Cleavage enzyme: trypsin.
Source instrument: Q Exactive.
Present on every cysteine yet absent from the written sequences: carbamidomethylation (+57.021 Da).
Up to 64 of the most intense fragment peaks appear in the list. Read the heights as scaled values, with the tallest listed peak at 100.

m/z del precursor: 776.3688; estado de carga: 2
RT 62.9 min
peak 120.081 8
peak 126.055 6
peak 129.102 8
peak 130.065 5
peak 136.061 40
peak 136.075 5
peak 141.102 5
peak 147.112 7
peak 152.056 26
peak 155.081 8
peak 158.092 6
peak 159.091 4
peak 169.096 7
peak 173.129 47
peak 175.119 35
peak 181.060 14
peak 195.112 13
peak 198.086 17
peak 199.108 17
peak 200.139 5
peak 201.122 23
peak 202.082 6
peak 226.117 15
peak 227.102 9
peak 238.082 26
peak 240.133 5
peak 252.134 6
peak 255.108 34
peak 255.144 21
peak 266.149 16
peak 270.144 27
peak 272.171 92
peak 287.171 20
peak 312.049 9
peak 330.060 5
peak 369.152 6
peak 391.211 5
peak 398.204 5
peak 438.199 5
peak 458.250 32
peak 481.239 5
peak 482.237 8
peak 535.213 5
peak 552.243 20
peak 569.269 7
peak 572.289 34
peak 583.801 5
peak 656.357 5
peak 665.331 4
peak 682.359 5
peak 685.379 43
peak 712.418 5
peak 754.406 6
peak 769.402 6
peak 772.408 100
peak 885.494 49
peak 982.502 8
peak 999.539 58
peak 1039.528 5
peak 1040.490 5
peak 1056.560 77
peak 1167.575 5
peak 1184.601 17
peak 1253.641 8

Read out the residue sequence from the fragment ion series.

From precursor m/z 776.3688 and charge 2+, the neutral mass comes to 1550.723 Da.

Starting from water plus a proton (19.018), the y series reads from the C-terminus:
y1 175.119: +156.101 = R
y2 272.171: +97.052 = P
y3 458.250: +186.079 = W
y4 572.289: +114.039 = N
y5 685.379: +113.090 = L/I
y6 772.408: +87.029 = S
y7 885.494: +113.086 = L/I
y8 999.539: +114.045 = N
y9 1056.560: +57.021 = G
y10 1184.601: +128.041 = Q
Interval from the last y ion to the full peptide (MH+): 367.13 = unidentified residues

Sequence with mass gaps: [367.13 Da]QGNLSLNWPR. L stands for leucine or isoleucine, which have the same mass.

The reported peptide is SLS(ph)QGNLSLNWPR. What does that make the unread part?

367.13 Da is SLS(ph), whose residues add up to 367.114.
Its calculated mass is 1550.724 Da, and the precursor gives 1550.723.

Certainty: 0.98
Annotated peaks: 175.12 -> y1, 272.17 -> y2, 458.25 -> y3, 572.29 -> y4, 685.38 -> y5, 772.41 -> y6, 885.49 -> y7, 999.54 -> y8, 1056.56 -> y9, 1184.60 -> y10, 201.12 -> b2, 158.09 -> y1-NH3, 255.14 -> y2-NH3, 754.41 -> y6-H2O, 982.50 -> y8-NH3, 1039.53 -> y9-NH3, 1167.58 -> y10-NH3, 583.80 -> y10-H2O^2, 1253.64 -> y11-H3PO4, 270.14 -> b3-H3PO4, 398.20 -> b4-H3PO4, 569.27 -> b6-H3PO4, 682.36 -> b7-H3PO4, 173.13 -> a2, 159.09 -> immonium W